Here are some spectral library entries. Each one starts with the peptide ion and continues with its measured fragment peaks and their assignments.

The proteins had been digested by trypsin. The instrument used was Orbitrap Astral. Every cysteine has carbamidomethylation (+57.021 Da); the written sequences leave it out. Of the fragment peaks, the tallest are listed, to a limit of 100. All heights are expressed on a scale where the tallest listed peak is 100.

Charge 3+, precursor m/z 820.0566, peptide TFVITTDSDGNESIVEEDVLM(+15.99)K
	120.081 6% (Imm-F)
	129.102 6% (y1-H2O)
	143.118 7%
	147.113 13% (y1)
	171.112 5%
	173.128 7% (int. SI-CO)
	175.117 6%
	185.165 11% (int. VI-CO)
	201.123 13% (int. SI)
	213.159 5% (int. VI)
	221.128 57% (a2)
	229.118 11% (int. VE)
	244.092 7% (int. NE)
	249.123 100% (b2)
	276.137 5% (y2-H2O)
	294.148 22% (y2)
	303.169 5%
	330.180 6% (b3-H2O)
	343.233 5% (y3-CH4SO)
	348.191 70% (b3)
	374.118 4% (int. EED)
	407.231 21% (y3)
	416.140 4% (int. DGNE)
	431.226 5%
	433.282 4% (a4)
	442.302 6% (y4-CH4SO)
	449.239 5%
	461.275 12% (b4)
	473.187 9% (int. VEED)
	486.146 5%
	506.299 8% (y4)
	544.312 6% (b5-H2O)
	545.315 6%
	558.290 4%
	562.323 5% (b5)
	586.271 6%
	590.205 7%
	621.326 18% (y5)
	635.798 5%
	645.363 4% (b6-H2O)
	686.370 12% (y6-CH4SO)
	719.247 5%
	732.357 6% (y6-H2O)
	750.369 25% (y6)
	770.386 7%
	788.271 5%
	797.402 4%
	803.282 5%
	815.414 17% (y7-CH4SO)
	832.379 6%
	857.458 5%
	861.401 6% (y7-H2O)
	862.403 6% (y7-H2O M+1)
	879.414 33% (y7)
	887.413 4%
	888.957 5%
	889.458 8%
	914.481 19% (y8-CH4SO)
	946.001 4%
	964.037 4%
	978.480 44% (y8)
	1002.403 5%
	1009.525 6%
	1028.571 8%
	1091.562 5% (y9)
	1114.598 6% (y10-CH4SO)
	1151.518 5% (b11)
	1178.597 6% (y10)
	1180.600 7%
	1233.547 4%
	1332.573 4%
	1350.588 7%
Match probability: 0.99